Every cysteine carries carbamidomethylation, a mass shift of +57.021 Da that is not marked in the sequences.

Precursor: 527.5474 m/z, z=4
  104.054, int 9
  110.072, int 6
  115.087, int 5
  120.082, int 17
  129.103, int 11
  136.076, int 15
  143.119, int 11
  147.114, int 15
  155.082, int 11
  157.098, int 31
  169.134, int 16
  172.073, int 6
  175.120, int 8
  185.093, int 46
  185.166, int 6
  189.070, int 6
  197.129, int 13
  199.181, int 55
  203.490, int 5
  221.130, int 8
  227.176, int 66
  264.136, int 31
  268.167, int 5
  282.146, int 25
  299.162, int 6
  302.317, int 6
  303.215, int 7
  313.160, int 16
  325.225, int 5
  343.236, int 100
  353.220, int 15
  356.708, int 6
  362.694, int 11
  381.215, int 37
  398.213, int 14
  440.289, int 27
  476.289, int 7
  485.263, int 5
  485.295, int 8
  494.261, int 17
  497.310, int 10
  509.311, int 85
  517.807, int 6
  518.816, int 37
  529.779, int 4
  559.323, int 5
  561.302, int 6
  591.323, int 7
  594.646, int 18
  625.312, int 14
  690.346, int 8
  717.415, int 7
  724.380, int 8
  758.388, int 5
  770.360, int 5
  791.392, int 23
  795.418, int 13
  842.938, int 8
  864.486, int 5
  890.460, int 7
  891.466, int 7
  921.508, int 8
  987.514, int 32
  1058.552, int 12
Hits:
#1 ILVPGIYGHVAPVTEEEKR, probability 99%
Elemental formula: C96H155N25O28 | Calculated mass: 2106.1473 Da | Share of listed intensity explained: 30% | Bond coverage: 11 of 18 | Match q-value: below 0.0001 | Neutral mass: 2106.160 Da | Order taken from the database: G5-V10
What each peak is: imm H (110.072) | imm Y (136.076) | y1 (175.120) | a2 (199.181) | b2 (227.176) | int PGI (268.167) | y2 (303.215) | y8++ (494.261) | y9++ (529.779) | y4 (561.302) | y16+++ (594.646) | int PGIYGH (625.312) | y5 (690.346) | y6 (791.392) | y15++ (842.938) | y7 (890.460) | y16++ (891.466) | y8 (987.514) | y9 (1058.552)

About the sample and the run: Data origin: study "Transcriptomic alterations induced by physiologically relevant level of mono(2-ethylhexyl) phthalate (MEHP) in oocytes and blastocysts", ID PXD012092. Species: Bos taurus. The sample: material: in vitro matured oocytes (pool of 200). Digested with trypsin. Instrument: Q Exactive.